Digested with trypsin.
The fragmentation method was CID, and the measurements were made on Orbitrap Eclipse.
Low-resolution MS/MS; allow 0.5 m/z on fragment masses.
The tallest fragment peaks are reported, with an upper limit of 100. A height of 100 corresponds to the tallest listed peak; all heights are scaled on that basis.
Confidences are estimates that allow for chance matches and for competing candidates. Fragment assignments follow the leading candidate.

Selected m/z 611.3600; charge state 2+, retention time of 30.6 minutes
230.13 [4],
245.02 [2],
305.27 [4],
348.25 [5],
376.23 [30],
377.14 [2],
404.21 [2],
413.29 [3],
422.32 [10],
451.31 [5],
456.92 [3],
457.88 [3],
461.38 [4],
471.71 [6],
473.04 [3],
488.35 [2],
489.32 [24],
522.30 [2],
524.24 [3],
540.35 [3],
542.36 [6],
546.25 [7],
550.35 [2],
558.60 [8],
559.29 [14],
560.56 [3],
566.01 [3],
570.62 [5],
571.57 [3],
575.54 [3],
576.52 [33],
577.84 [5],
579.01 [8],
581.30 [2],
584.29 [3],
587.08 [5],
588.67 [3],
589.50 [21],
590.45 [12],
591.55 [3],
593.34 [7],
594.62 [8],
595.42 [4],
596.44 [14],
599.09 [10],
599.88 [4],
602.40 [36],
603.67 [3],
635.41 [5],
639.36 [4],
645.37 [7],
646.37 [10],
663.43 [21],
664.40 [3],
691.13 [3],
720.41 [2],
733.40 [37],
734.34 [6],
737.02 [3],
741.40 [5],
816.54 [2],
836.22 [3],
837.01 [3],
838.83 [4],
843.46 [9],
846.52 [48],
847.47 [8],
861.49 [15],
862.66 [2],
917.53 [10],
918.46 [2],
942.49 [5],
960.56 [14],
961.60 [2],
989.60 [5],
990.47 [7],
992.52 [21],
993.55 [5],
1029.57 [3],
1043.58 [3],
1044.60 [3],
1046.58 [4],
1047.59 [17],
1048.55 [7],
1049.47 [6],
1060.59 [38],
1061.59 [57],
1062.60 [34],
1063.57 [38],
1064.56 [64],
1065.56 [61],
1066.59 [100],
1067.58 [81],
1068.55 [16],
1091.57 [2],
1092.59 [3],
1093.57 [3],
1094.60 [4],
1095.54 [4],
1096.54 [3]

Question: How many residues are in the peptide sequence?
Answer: Residue count: 9.

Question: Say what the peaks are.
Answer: y5 at 559.29, y6 +S at 646.37, y7 +S at 733.40, y8 +I at 846.52, b1 +(tmtpro)-A at 376.23, b2 +I at 489.32, b3 +S at 576.52, b4 +S at 663.43, b6 +PT at 861.49, b7 +V at 960.56, b8 +S at 1047.59, b4-H2O at 645.37, b6-H2O at 843.46, b7-H2O at 942.49, b8-H2O at 1029.57, a1 at 348.25, a2 at 461.38, a4 at 635.41, precursor-H2O++ at 602.40, b1 13C at 377.14, b4 13C at 664.40, y7 13C at 734.34, y8 13C at 847.47, b6 13C at 862.66, b7 13C at 961.60, b8 13C at 1048.55

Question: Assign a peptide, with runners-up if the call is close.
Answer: (tmtpro)-AISSPTVSR
Est. probability: 99%

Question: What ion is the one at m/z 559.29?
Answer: m/z 559.29 = y5; the last 5 residues (PTVSR), charge 1+.

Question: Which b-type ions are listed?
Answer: b1, b2, b3, b4, b6, b7 and b8.

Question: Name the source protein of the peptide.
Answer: Tubulin polymerization-promoting protein (TPPP, O94811), residues 157 to 165.